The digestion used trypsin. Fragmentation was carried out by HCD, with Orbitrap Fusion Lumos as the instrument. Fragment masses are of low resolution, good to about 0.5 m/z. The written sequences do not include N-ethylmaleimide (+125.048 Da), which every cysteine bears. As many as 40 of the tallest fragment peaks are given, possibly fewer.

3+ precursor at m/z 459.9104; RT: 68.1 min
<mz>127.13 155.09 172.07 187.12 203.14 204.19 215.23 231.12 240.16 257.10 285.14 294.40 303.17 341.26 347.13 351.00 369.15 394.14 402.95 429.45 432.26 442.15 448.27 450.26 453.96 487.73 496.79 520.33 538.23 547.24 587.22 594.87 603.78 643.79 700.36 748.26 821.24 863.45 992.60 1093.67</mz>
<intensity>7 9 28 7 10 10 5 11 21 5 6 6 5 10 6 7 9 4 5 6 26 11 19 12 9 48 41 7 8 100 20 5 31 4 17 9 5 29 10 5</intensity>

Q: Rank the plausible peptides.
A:
* GNITEYLHFVGK | 99%

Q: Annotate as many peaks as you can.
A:
y2	204.19
y3	303.17
y4	450.26
y5	587.22
y5^2	294.40
y6	700.36
y6^2	351.00
y7	863.45
y8	992.60
y8^2	496.79
y9	1093.67
y9^2	547.24
y10^2	603.78
y10^3	402.95
b2	172.07
y2-17	187.12
y8-18^2	487.73
y10-18^2	594.87
b2-17	155.09
b4-17	369.15
a3	257.10
y7^2 or y4-18	432.26
p-18^3	453.96

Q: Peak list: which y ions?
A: y2, y3, y4, y5, y6, y7, y8, y9 and y10.